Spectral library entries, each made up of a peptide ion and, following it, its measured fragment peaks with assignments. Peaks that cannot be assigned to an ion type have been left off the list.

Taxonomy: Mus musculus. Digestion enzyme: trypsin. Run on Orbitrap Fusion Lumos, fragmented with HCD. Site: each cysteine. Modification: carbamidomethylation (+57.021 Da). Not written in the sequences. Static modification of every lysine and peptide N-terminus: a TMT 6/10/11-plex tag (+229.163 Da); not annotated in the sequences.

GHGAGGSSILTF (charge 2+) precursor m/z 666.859
166.09 / 105 (y1), 215.14 / 108 (internal LT), 230.17 / 250 (intact tag), 267.13 / 171 (y2), 333.68 / 430 (b6++),
368.19 / 475 (b7-H2O++), 377.20 / 238 (b7++), 411.71 / 999 (b8-H2O++), 420.71 / 225 (b8++), 424.25 / 128 (b2),
463.26 / 80 (b3-H2O), 468.25 / 84 (b9-H2O++), 481.27 / 92 (b3), 552.31 / 128 (b4), 609.33 / 73 (b5),
735.37 / 77 (b7-H2O), 753.38 / 122 (b7), 812.42 / 186 (a8), 822.40 / 454 (b8-H2O), 840.41 / 352 (b8),
925.50 / 214 (a9), 935.49 / 68 (b9-H2O), 953.50 / 166 (b9)
Est. probability: 99%

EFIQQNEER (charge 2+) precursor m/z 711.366
175.12 / 420 (y1), 230.17 / 999 (intact tag), 304.16 / 255 (y2), 331.22 / 209 (a1), 359.21 / 325 (b1),
506.28 / 425 (b2), 591.37 / 109 (a3), 619.36 / 383 (b3), 747.42 / 251 (b4), 875.48 / 96 (b5),
1063.52 / 178 (y8)
Est. probability: 99%